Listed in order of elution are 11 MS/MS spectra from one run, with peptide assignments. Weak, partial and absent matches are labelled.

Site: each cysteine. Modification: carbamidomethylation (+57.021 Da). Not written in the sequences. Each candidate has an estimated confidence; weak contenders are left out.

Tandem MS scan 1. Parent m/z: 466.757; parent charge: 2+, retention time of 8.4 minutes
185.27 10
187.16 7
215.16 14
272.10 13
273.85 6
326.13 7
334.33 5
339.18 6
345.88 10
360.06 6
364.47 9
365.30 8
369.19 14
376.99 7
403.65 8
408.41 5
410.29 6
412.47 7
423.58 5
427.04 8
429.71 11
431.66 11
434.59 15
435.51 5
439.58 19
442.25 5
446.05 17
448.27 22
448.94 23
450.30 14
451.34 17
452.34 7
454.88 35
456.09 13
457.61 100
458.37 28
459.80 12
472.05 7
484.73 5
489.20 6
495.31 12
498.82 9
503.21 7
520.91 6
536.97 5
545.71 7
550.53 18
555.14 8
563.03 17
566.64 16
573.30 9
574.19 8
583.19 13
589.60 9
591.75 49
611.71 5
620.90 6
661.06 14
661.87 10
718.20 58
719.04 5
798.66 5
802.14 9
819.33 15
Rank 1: ITEQTVNK (tentative)
Identified fragments: 360.06 = y3; 718.20 = y6; 819.33 = y7; 410.29 = y7++; 215.16 = b2; 472.05 = b4; 573.30 = b5; 326.13 = b3-H2O; 555.14 = b5-H2O; 187.16 = a2; 457.61 = precursor-H2O++; 719.04 = y6 13C

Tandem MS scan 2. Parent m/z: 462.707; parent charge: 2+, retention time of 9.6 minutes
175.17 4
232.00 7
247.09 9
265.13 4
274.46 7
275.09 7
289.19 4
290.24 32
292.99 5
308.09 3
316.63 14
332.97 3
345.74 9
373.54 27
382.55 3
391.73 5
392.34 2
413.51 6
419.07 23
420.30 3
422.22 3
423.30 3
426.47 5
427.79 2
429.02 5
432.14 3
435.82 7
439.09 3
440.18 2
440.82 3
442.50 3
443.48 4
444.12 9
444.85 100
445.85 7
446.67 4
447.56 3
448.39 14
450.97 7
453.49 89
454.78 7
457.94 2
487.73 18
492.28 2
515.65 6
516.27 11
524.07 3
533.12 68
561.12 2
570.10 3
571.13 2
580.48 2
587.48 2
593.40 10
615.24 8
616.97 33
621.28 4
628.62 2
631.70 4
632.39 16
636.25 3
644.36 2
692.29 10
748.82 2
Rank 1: EYVNEDR (fairly confident)
Identified fragments: 175.17 = y1; 290.24 = y2; 419.07 = y3; 533.12 = y4; 632.39 = y5; 316.63 = y5++; 292.99 = b2; 516.27 = y4-NH3; 615.24 = y5-NH3; 275.09 = b2-H2O; 265.13 = a2; 453.49 = precursor-H2O++

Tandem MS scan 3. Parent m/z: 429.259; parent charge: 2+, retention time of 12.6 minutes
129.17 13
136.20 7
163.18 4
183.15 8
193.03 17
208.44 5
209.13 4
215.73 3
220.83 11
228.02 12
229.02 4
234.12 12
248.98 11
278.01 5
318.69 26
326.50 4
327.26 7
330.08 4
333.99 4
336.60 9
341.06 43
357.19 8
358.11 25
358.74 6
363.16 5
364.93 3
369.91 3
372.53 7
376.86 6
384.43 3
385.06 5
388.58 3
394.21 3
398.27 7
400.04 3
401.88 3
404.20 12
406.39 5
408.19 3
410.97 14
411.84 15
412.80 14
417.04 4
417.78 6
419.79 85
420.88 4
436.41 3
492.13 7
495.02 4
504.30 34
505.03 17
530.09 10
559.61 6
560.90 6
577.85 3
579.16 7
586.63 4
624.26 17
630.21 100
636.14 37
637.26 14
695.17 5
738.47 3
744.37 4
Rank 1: unknown

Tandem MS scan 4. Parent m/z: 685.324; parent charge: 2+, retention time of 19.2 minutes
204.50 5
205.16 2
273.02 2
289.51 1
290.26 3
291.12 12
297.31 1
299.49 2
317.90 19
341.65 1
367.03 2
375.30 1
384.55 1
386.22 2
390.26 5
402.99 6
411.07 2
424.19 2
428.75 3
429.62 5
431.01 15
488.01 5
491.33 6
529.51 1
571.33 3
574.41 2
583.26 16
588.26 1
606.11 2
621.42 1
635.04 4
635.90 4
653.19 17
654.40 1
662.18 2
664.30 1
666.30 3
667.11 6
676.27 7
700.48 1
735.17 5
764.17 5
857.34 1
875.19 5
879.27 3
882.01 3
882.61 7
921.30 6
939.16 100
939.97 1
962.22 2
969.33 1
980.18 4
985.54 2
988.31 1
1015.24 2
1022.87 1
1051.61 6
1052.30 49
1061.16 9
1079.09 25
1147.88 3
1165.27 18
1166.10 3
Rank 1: no confident match

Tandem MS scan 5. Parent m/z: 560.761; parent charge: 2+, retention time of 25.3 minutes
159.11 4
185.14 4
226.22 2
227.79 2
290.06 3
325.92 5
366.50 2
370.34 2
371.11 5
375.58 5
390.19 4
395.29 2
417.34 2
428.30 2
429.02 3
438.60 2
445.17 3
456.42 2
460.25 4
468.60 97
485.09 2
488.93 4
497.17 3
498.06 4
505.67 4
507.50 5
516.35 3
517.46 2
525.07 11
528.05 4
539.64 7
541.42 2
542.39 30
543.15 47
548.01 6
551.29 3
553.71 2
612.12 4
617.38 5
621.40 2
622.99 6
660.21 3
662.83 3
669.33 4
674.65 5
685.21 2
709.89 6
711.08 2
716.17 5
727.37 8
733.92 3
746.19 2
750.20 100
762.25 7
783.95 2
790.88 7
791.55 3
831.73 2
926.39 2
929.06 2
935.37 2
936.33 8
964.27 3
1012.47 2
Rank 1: none found

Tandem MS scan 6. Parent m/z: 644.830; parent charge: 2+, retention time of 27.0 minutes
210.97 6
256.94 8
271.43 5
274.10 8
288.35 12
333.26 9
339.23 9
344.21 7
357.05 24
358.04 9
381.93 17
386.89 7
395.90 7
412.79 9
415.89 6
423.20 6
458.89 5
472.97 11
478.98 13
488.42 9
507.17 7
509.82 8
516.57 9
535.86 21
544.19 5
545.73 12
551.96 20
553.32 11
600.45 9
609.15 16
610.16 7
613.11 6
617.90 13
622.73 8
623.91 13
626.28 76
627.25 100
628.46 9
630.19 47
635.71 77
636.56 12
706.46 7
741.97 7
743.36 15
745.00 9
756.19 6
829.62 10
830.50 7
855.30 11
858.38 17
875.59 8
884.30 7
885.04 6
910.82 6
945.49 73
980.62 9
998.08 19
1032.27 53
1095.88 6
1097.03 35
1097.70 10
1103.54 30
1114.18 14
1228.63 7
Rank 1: ANASSDLNELVR (confident)
Identified fragments: 274.10 = y2; 630.19 = y5; 743.36 = y6; 858.38 = y7; 945.49 = y8; 1032.27 = y9; 1103.54 = y10; 609.15 = y11++; 256.94 = b3; 344.21 = b4; 613.11 = y5-NH3; 756.19 = b8-NH3; 884.30 = b9-H2O; 635.71 = precursor-H2O++

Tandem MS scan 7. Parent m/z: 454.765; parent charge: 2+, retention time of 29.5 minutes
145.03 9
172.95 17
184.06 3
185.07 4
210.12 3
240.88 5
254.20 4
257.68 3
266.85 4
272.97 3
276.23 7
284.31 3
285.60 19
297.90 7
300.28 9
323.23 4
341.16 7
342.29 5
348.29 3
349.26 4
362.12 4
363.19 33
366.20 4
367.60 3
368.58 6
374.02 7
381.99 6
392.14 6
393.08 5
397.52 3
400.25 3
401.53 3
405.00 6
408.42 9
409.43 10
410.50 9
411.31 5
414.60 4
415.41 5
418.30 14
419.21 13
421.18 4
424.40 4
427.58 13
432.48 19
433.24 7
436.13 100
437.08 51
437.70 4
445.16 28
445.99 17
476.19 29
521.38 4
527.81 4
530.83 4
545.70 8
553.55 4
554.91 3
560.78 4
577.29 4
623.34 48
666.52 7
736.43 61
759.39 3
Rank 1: TALFLSTR (leaning)
Identified fragments: 276.23 = y2; 363.19 = y3; 476.19 = y4; 623.34 = y5; 736.43 = y6; 172.95 = b2; 433.24 = b4; 145.03 = a2

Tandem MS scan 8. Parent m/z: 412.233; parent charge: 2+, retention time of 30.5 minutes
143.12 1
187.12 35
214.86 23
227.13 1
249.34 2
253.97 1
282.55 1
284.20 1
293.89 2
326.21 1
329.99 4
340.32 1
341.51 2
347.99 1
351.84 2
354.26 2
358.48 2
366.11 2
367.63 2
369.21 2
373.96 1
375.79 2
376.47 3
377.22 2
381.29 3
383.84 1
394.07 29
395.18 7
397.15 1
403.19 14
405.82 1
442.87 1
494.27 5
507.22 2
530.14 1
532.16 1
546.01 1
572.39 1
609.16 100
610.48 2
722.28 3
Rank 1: TLDISFK (leaning)
Identified fragments: 293.89 = y2; 381.29 = y3; 494.27 = y4; 609.16 = y5; 722.28 = y6; 214.86 = b2; 329.99 = b3; 187.12 = a2; 403.19 = precursor-H2O++

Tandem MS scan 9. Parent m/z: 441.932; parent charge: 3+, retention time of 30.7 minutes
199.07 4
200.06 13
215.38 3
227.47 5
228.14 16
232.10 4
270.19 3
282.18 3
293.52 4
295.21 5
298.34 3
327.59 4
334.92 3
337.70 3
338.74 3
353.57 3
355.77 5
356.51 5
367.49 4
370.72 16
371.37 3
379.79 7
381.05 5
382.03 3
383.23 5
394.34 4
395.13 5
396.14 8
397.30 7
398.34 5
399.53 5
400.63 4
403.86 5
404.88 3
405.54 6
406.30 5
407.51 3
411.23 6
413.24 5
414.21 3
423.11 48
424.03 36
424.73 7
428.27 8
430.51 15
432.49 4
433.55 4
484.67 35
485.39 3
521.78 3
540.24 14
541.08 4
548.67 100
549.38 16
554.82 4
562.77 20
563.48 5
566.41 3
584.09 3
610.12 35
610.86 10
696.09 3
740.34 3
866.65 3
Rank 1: NLQIDPNLLRK (tentative)
Identified fragments: 740.34 = y6; 370.72 = y6++; 428.27 = y7++; 484.67 = y8++; 548.67 = y9++; 228.14 = b2; 200.06 = a2; 540.24 = y9-H2O++ or y9-NH3++

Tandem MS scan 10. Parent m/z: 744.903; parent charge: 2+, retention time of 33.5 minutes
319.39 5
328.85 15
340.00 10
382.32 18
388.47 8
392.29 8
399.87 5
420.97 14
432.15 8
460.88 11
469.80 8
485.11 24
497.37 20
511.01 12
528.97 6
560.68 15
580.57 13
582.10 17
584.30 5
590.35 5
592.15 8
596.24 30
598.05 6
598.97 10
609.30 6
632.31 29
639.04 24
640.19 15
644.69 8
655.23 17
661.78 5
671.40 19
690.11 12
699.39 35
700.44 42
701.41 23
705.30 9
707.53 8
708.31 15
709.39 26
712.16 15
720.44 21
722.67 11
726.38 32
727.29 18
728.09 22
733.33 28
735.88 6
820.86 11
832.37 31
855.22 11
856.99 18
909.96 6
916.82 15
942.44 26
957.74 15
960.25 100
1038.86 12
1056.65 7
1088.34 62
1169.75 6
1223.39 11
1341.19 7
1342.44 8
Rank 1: EASLQQVTAEIATK (confident)
Identified fragments: 432.15 = y4; 632.31 = y6; 733.33 = y7; 832.37 = y8; 960.25 = y9; 1088.34 = y10; 644.69 = y12++; 528.97 = b5; 1342.44 = b13; 942.44 = y9-H2O; 592.15 = y11-H2O++; 511.01 = b5-H2O; 639.04 = b6-H2O; 1223.39 = b12-H2O; 735.88 = precursor-H2O++

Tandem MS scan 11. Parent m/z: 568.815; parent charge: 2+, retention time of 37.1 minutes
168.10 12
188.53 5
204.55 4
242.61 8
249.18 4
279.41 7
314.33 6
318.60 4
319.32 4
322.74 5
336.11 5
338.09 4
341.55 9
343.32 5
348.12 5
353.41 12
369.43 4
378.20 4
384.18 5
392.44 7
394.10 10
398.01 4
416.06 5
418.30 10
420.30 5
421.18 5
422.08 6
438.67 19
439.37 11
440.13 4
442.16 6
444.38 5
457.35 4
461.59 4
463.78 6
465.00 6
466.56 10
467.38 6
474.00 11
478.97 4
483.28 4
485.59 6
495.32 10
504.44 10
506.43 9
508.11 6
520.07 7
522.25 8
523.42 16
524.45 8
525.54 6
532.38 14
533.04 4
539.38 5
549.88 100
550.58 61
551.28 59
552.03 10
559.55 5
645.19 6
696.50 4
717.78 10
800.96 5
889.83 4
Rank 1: unassigned

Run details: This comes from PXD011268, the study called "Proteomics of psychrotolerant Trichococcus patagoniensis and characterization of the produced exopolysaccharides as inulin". Sample from Trichococcus patagoniensis. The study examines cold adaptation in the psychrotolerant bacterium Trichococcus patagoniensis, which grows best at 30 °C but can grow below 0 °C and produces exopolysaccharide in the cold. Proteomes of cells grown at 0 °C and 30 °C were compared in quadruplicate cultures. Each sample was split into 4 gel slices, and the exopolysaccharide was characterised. The digestion used trypsin. MS instrument: LTQ Orbitrap | fragmentation: CID. The fragment scans are low resolution (about ±0.5 m/z).